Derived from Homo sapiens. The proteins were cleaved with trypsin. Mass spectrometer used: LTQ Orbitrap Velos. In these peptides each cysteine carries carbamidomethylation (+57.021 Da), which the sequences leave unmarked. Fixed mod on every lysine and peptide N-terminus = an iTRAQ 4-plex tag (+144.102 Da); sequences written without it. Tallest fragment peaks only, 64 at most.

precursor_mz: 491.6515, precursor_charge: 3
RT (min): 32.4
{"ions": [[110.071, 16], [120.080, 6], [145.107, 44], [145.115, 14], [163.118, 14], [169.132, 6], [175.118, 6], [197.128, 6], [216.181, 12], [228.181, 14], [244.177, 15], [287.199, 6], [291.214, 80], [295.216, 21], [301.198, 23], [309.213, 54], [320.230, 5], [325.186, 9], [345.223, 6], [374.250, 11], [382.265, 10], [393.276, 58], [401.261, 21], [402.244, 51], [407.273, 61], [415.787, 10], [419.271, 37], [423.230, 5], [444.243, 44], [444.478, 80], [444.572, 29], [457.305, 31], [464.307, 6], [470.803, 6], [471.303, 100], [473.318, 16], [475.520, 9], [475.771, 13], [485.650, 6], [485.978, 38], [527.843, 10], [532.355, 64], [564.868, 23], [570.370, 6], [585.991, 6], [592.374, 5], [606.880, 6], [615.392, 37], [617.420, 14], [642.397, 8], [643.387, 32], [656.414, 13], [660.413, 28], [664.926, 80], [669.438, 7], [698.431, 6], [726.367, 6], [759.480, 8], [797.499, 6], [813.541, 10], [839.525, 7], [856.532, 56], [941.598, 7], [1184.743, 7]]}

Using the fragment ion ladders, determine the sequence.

Precursor m/z 491.6515 at 3+ works out to 1471.933 Da neutral mass.

y ions read from the C-terminal end; the starting point is water plus a proton (19.018):
y1 291.214: +272.196 = K(+144.10)
y2 419.271: +128.057 = Q
y3 532.355: +113.084 = L/I
y4 660.413: +128.058 = Q
y5 759.480: +99.067 = V
y6 856.532: +97.052 = P
The last y ion falls 616.41 short of MH+, which corresponds to a gap, not read here

We read the b series from the N-terminus, starting from a proton (1.007):
b1 244.177: +243.170 = V with the terminal +144.10
b2 345.223: +101.046 = T
b3 617.420: +272.197 = K(+144.10)
b5 813.541: +196.121 = a gap that could be P + V
b6 941.598: +128.057 = Q
Taking water and the last b ion from MH+ leaves 513.33 = a gap, not read here

Peptide match VTKPVQIQK; calc. mass 1471.945 Da. The steps do not tell L from I, so the letters chosen there are not shown by the ladders.

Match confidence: 99%
Matched peaks: 471.30 -> b6^2; 291.21 -> y1; 532.36 -> y3; 407.27 -> b5^2; 856.53 -> y6; 309.21 -> b3^2; 402.24 -> y2-17; 145.11 -> intact tag; 485.98 -> precursor-17^3; 419.27 -> y2; 615.39 -> y8^2; 643.39 -> y4-17; 660.41 -> y4; 564.87 -> y7^2; 401.26 -> y2-18; 244.18 -> b1; 617.42 -> b3; 216.18 -> a1; 374.25 -> internal TK; 813.54 -> b5; 527.84 -> b7^2; 325.19 -> internal PVQ; 642.40 -> y4-18; 759.48 -> y5; 941.60 -> b6; 345.22 -> b2; 169.13 -> internal PV-28; 570.37 -> internal TKPV; 485.65 -> precursor-18^3; 197.13 -> internal PV; 606.88 -> y8-17^2